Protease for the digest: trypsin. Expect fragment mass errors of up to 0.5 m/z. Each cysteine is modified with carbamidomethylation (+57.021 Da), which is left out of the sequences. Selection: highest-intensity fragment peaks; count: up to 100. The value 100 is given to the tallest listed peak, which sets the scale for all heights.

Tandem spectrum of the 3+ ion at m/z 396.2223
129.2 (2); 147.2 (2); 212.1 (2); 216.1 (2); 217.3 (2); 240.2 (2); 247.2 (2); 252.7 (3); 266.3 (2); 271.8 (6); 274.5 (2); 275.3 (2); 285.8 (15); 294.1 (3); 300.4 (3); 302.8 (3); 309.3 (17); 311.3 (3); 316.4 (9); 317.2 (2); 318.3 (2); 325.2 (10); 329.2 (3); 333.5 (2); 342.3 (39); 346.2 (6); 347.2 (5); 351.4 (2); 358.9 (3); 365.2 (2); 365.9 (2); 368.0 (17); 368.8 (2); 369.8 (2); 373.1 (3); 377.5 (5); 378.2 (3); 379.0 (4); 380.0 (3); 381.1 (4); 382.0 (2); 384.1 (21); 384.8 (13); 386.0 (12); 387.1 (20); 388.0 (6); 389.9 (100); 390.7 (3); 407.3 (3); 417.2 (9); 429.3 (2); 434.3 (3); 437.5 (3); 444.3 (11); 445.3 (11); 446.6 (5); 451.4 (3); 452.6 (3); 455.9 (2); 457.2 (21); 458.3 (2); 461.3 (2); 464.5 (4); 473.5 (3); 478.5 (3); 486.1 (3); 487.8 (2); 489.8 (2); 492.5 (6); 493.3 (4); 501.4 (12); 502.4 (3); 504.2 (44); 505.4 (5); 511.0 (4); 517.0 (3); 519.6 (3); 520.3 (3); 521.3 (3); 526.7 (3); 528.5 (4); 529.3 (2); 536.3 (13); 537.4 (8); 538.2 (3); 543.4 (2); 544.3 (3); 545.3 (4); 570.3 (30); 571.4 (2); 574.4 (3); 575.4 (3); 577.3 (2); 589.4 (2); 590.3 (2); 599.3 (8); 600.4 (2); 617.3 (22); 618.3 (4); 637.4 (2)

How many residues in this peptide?
It contains 11 residues.

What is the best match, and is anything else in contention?
RGDQILSVNGK [99%]

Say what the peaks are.
389.9 = precursor-H2O^3 | 504.2 = y5 | 342.3 = b6^2 | 570.3 = b5 | 617.3 = y6 | 457.2 = b4 | 309.3 = y6^2 | 285.8 = b5^2 | 417.2 = y4 | 599.3 = y6-H2O | 505.4 = y5 13C | 618.3 = y6 13C | 571.4 = b5 13C | 458.3 = b4 13C | 147.2 = y1 | 600.4 = y6-H2O 13C

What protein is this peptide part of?
Disks large-like protein 1 (A0A8W8IR75), residues 475 to 485 (other genes whose proteins hold it: 3).